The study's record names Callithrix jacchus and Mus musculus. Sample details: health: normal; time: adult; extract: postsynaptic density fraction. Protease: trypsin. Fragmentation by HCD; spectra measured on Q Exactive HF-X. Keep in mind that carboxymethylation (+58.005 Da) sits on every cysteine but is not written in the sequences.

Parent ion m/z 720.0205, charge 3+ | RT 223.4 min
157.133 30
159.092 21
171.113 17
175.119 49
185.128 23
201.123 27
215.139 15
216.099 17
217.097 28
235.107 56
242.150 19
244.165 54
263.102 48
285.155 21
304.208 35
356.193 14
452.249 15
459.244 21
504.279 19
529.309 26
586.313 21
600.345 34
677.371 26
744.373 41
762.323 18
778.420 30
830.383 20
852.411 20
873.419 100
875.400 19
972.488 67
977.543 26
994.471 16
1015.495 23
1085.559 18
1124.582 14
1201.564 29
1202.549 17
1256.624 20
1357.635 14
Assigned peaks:
| m/z | ion |
|---|---|
| 175.119 | y1 |
| 677.371 | y6 |
| 778.420 | y7 |
| 830.383 | y16^2 |
| 994.471 | y19^2 |
| 171.113 | b2 |
| 244.165 | a3 |
Top hit: GITNLCVIGGDGSLTGANLFR plus a sodium ion in place of a proton (+21.982 Da), site not determined (30%); alternatively GITNLCVIGGDGSLTGANIFR and a sodium ion in place of a proton (+21.982 Da), position not fixed by the fragments (10%)